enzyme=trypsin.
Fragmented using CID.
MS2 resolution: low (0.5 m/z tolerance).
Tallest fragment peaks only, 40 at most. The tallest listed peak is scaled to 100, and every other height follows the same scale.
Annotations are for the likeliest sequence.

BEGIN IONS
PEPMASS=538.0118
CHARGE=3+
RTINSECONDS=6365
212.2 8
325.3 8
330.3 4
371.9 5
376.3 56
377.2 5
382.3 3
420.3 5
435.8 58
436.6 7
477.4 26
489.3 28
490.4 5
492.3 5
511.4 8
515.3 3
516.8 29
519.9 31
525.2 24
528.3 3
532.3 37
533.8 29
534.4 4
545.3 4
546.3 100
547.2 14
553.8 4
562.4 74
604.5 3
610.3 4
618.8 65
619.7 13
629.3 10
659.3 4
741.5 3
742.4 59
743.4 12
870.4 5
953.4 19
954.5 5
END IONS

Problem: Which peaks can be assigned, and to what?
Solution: 376.3 (y1 +K[TMT6plex]) | 489.3 (y2 +I) | 546.3 (y3 +G) | 659.3 (y4 +I) | 330.3 (y4 2+) | 870.4 (y6 +PN) | 435.8 (y6 2+) | 492.3 (y7 2+ +L) | 515.3 (b3 +[TMT6plex]-VSV) | 629.3 (b4 +N) | 742.4 (b5 +L) | 371.9 (b5 2+) | 420.3 (b6 2+ +P) | 953.4 (b7 +N) | 477.4 (b7 2+) | 533.8 (b8 2+ +I) | 562.4 (b9 2+ +G) | 618.8 (b10 2+ +I) | 528.3 (y3-H2O) | 525.2 (b8-H2O 2+ or b8-NH3 2+) | 532.3 (precursor-H2O 3+) | 377.2 (y1 isotope) | 490.4 (y2 isotope) | 547.2 (y3 isotope) | 743.4 (b5 isotope) | 954.5 (b7 isotope)

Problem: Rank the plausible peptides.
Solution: {"[TMT6plex]-VSVNLPNIGIK[TMT6plex]": "near certain"}

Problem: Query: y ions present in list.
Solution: y1, y2, y3, y4, y6 and y7.

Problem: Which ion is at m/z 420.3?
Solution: m/z 420.3 is identified as b6 2+, representing the first 6 residues (VSVNLP), charge 2+.

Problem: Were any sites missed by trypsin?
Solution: No, none.

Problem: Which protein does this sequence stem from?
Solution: Mevalonate kinase (Mvk, Q9R008), residues 49 to 59.